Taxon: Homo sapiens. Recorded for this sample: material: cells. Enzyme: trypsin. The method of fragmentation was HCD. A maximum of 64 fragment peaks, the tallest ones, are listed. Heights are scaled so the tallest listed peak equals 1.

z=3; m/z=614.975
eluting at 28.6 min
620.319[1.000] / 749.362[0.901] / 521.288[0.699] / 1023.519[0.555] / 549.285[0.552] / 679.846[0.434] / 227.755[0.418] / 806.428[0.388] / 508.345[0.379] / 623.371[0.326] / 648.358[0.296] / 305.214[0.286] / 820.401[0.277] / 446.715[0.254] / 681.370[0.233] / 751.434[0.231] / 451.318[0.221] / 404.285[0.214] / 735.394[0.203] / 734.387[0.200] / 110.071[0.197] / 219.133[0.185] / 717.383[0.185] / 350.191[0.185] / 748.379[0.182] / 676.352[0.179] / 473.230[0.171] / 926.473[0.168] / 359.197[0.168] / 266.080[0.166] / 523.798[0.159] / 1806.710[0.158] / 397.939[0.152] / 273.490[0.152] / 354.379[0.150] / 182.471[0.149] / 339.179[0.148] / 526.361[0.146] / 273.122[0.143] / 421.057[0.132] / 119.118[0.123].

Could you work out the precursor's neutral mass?
1841.903 Da, found by subtracting 1.00728 from the m/z and multiplying the difference by 3.

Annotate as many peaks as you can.
110.071 immonium H | 219.133 y2 | 305.214 whole tag | 521.288 a2 | 549.285 b2 | 620.319 b3 | 676.352 internal-PGIRDH | 679.846 b10++ | 748.379 b11++ | 749.362 b4 | 820.401 b5 | 926.473 y8 | 1023.519 y9

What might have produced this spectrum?
[+304.2071]-EDAEAPGIRDHESL, 0.99

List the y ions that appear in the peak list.
y2, y8 and y9.

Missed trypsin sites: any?
Yes; the enzyme missed 1, after R9.

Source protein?
Hepatoma-derived growth factor (HDGF, P51858), residues 227 to 240.

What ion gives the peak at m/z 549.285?
The ion b2 accounts for m/z 549.285: the first 2 residues (ED), charge 1+.